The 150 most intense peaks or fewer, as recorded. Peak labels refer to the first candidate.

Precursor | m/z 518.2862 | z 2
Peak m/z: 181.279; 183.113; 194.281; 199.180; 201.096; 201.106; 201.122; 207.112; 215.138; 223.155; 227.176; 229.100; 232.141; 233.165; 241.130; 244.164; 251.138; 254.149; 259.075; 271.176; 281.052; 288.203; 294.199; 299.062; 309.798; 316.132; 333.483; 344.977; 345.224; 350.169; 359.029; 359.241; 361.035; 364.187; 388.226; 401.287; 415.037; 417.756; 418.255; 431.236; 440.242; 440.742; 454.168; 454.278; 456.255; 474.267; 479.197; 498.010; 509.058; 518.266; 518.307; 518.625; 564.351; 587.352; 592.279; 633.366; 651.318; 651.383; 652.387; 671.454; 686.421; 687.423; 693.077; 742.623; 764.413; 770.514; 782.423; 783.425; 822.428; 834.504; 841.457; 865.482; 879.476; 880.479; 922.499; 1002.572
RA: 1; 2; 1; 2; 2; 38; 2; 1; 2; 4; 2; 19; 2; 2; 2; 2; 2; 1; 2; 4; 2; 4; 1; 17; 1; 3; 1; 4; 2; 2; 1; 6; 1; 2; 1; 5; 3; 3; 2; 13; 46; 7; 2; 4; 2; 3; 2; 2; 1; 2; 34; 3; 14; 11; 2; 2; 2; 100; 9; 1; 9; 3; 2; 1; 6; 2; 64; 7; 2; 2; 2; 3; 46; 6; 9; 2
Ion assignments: 288.203 (y2) | 401.287 (y3) | 564.351 (y4) | 651.383 (y5) | 782.423 (y6) | 879.476 (y7) | 440.242 (y7++) | 254.149 (b3) | 271.176 (y2-NH3) | 764.413 (y6-H2O) | 431.236 (y7-H2O++) | 199.180 (int. IL-CO) | 201.106 (int. PM-CO) | 227.176 (int. IL) | 229.100 (int. PM) | 316.132 (int. PMS) | 364.187 (int. SYI) | 479.197 (int. PMSY) | 592.279 (int. PMSYI) | 440.742 (y7++ 13C) | 652.387 (y5 13C) | 783.425 (y6 13C) | 880.479 (y7 13C)
Peptide call: GVPMSYILR, probability 99%
Elemental formula: C47H78N12O12S | Calculated mass: 1034.5583 Da | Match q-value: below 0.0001 | Protein: Vitamin B12-dependent ribonucleotide reductase (CT0578, Q8KEV4) | Location: 308-316 | Order taken from the database: G1-V2, L8-R9

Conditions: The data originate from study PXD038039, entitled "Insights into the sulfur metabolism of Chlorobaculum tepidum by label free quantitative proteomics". The sample derives from Chlorobaculum tepidum TLS. Conditions of this sample: material: whole cell lysate; time: 40 hours post incubation. Digestion was done with trypsin. Method used for fragmentation: HCD.